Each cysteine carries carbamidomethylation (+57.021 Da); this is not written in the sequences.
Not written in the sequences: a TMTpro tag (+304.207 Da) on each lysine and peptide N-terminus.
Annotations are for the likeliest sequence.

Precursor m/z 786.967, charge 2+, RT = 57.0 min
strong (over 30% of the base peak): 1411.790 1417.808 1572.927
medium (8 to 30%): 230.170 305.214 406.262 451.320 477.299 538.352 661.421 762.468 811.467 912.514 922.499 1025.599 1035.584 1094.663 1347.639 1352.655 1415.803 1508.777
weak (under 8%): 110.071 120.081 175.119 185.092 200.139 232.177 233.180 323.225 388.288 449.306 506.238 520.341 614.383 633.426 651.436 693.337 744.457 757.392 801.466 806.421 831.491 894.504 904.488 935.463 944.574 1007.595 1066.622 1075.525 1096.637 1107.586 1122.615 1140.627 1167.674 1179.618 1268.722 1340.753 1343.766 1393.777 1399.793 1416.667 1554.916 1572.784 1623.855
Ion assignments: 1572.927 prec | 912.514 y5 | 661.421 b4 | 451.320 y1 | 538.352 y2 | 406.262 b1 | 811.467 y4 | 762.468 b5 | 477.299 b2 | 922.499 b6 | 1035.584 b7 | 1025.599 y6 | 305.214 intact tag | 1167.674 y8 | 651.436 y3 | 1096.637 y7 | 1122.615 b8 | 894.504 y5-H2O | 520.341 a3 | 633.426 y3-H2O | 904.488 b6-H2O | 1007.595 y6-H2O | 449.306 a2 | 744.457 b5-H2O
Top candidate: TAAITCLSK
ID confidence: secure, 99%
Mods: only the fixed ones
Chemical formula: C56[13C]14H123N13[15N]4O20S
Calculated monoisotopic mass: 1571.9202 Da
Bonds covered: 8 of 8
Protein: WD repeat-containing protein 7 (Wdr7, Q9ERH3)
Residues: 64-72
Measured neutral mass: 1571.919 Da
Order taken from the database: none

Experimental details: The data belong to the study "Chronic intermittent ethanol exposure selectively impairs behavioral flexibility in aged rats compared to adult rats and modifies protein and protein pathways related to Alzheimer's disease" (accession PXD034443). The analysed material came from Rattus norvegicus. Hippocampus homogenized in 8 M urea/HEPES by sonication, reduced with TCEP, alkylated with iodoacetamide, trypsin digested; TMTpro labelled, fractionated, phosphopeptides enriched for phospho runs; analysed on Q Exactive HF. Recorded for this sample: material: hippocampus; time: young adult (8 weeks old at start); tmt mix: ethanol gavage and water gavage rats; fraction: 13. The protease used was trypsin. The instrument was Q Exactive HF.